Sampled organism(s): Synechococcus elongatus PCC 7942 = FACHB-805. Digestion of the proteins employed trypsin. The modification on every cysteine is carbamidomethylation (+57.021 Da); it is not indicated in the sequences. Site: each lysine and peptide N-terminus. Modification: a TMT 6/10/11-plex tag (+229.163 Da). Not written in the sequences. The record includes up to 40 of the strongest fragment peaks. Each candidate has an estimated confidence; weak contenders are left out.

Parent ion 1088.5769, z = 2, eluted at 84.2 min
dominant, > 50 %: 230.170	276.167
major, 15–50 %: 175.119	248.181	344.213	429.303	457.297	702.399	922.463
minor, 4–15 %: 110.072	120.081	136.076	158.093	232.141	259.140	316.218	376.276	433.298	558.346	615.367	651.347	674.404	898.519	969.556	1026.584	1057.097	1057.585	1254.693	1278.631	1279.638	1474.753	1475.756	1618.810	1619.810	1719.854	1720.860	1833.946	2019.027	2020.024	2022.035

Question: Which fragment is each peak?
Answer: y1 at 175.119 | y2 at 276.167 | y5 at 651.347 | y8 at 922.463 | y12 at 1278.631 | y14 at 1474.753 | y16 at 1618.810 | y17 at 1719.854 | b1 at 344.213 | b2 at 457.297 | b3 at 558.346 | b4 at 615.367 | b5 at 702.399 | b7 at 898.519 | b8 at 969.556 | b9 at 1026.584 | b11 at 1254.693 | y1-NH3 at 158.093 | y2-NH3 at 259.140 | a1 at 316.218 | a2 at 429.303 | a5 at 674.404 | immonium F at 120.081 | cleaved tag at 230.170 | y12 isotope at 1279.638 | y14 isotope at 1475.756 | y16 isotope at 1619.810 | y17 isotope at 1720.860

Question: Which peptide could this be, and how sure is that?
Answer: NITGSPVAGLDAAELFDTR
ID confidence: 0.99

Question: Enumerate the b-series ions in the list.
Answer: b1, b2, b3, b4, b5, b7, b8, b9 and b11.

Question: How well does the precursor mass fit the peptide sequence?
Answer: The m/z should be 1088.5760 in theory, so the error is +0.8 ppm.

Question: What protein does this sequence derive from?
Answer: Ferredoxin--nitrite reductase (nirA, P39661), residues 139 to 157.

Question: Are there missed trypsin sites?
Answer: Missed sites: 0.